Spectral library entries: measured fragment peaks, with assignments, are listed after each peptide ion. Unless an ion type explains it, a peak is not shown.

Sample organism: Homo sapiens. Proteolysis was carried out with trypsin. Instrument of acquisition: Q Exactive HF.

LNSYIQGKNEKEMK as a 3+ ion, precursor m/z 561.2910
104.053 10 imm. M
129.102 100 y1-H2O
130.086 17 y1-NH3
136.075 45 imm. Y
147.112 33 y1
202.082 12 NS internal
211.107 16 b2-NH3
223.107 49 SY-CO internal
228.134 41 b2
251.102 56 SY internal
278.153 53 y2
347.135 9 NSY-H2O internal
365.143 34 NSY internal
389.187 9 y3-H2O
535.283 10 y4
537.768 33 y9-NH3^2+
546.277 19 y9^2+
602.820 33 y10^2+
684.350 13 y11^2+
727.874 19 y12^2+
775.882 10 y13-H2O^2+
776.369 11 y13-NH3^2+
778.375 16 y6
784.891 29 y13^2+
946.451 9 y8-NH3
963.482 54 y8
1074.521 30 y9-NH3
1091.551 16 y9
1204.617 17 y10
How sure: 99%

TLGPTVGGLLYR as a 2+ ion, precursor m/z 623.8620
112.086 11 imm. R-NH3
136.076 25 imm. Y
175.119 60 y1
187.144 94 a2
215.139 16 b2
621.369 14 y5
678.393 100 y6
777.460 21 y7
1032.581 80 y10
How sure: 99%

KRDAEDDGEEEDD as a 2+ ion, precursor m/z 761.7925
102.055 60 imm. E
134.045 79 y1
159.076 13 DA-CO internal
173.055 4 DG internal
187.071 40 DA internal
227.067 23 ED-H2O internal
231.062 26 y2-H2O
231.097 11 EE-CO internal
241.082 47 EE-H2O internal
245.076 17 ED internal
249.072 88 y2
259.092 41 EE internal
268.176 16 b2-NH3
284.088 5 DGE-H2O internal
285.203 12 b2
288.083 4 DDG internal
298.105 5 DAE-H2O internal
302.097 13 DGE internal
316.114 21 DAE internal
356.108 39 EED-H2O internal
358.171 6 b6^2+
360.103 20 y3-H2O
374.117 13 EED internal
378.114 13 y3
400.229 17 b3
406.679 4 b7-H2O^2+
415.685 14 b7^2+
417.125 6 EDDG internal
431.142 11 DAED internal
444.197 6 b8^2+
445.156 6 GEEE internal
471.266 14 b4
489.147 11 y4-H2O
499.711 22 b9-H2O^2+
500.207 13 b9-NH3^2+
507.156 4 y4
508.718 70 b9^2+
564.234 31 b10-H2O^2+
573.240 84 b10^2+
600.311 45 b5
628.752 27 b11-H2O^2+
637.761 62 b11^2+
675.210 6 y6-H2O
686.267 24 b12-H2O^2+
695.272 59 b12^2+
698.308 4 b6-NH3
715.338 68 b6
752.782 16 precursor-H2O^2+
753.281 17 precursor-NH3^2+
812.361 8 b7-H2O
813.346 5 b7-NH3
830.365 100 b7
869.367 4 b8-H2O
887.394 35 b8
999.401 17 b9-NH3
1016.427 100 b9
1117.469 16 a10
1127.449 12 b10-H2O
1145.471 70 b10
1246.521 7 a11
1257.495 4 b11-NH3
1274.509 29 b11
How sure: 99%